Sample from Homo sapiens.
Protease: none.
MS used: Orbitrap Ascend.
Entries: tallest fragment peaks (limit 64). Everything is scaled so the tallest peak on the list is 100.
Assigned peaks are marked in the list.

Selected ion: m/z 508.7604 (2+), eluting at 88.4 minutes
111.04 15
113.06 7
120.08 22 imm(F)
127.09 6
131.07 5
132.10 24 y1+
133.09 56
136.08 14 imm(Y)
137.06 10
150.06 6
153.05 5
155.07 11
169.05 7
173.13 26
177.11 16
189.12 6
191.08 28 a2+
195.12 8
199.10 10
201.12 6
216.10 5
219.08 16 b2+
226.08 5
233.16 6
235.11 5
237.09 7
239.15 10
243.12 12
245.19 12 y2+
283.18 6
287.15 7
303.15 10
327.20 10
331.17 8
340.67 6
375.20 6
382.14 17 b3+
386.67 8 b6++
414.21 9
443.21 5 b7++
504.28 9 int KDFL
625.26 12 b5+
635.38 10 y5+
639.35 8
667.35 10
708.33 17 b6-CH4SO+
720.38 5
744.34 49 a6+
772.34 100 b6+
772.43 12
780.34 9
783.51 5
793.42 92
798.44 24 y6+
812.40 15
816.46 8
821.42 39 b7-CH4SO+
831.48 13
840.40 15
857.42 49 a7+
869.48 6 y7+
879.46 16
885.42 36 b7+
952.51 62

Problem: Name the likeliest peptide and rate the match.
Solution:
1. M[Oxidation]AYKDFLL [99%]

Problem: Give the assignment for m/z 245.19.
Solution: The ion y2+ gives the peak at m/z 245.19; it corresponds to the last 2 residues (LL), charge 1+.

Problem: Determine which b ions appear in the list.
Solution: b2, b3, b5, b6 and b7.